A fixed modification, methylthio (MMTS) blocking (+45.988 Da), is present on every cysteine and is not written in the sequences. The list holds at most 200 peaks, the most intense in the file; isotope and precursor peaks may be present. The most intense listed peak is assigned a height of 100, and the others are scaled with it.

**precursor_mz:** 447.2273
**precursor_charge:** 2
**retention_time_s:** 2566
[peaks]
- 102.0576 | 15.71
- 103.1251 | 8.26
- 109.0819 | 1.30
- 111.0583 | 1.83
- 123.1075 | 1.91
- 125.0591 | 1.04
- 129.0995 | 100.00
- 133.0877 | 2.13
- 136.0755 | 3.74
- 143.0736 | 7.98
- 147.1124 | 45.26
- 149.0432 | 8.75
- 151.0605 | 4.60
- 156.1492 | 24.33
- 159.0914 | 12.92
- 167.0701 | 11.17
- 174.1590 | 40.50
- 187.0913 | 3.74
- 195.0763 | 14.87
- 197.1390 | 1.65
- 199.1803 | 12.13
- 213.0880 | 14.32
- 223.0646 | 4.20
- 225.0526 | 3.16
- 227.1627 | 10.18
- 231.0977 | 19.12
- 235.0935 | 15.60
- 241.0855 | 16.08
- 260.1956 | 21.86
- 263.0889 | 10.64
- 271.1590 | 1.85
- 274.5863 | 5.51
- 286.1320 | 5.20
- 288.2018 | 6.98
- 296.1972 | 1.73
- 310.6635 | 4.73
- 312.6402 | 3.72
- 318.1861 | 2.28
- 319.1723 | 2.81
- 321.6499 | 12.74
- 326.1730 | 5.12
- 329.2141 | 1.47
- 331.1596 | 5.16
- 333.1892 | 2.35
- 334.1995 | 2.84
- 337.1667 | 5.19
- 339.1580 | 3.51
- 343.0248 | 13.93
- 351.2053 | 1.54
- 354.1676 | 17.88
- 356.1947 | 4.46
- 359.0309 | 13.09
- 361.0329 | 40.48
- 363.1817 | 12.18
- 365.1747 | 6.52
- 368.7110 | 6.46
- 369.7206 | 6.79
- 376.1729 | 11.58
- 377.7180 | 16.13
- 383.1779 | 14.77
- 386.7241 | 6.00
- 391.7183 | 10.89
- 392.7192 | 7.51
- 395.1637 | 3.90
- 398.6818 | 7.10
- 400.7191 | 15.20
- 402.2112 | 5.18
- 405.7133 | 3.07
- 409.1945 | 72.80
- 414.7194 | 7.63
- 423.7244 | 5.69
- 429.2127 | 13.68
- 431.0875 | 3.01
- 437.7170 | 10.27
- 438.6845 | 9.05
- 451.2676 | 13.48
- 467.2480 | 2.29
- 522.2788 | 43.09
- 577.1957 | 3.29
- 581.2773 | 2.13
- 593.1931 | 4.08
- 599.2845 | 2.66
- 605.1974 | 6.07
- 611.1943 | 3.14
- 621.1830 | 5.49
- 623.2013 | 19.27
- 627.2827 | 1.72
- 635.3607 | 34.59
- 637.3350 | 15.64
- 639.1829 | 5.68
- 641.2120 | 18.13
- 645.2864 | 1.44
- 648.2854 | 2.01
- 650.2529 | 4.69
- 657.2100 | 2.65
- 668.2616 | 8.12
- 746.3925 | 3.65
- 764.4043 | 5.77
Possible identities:
1) EELLCLK, possible, 50%
2) EELICLK, possible, 50%
Explained peaks, taking the likeliest candidate: y3 409.1945; y1 147.1124; y4 522.2788; y5 635.3607; y2 260.1956; a2 231.0977; b3-H2O 354.1676; b2-H2O 241.0855; int LLC 376.1729; y6 764.4043; y6-H2O 746.3925; b4-H2O 467.2480; y5²⁺ 318.1861

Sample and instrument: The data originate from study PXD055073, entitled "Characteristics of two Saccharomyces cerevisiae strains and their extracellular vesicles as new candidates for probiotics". The sample material stems from Saccharomyces cerevisiae. Experimental condition: material: extracellular vesicles. The digesting enzyme was trypsin. The instrument in this experiment was Q Exactive.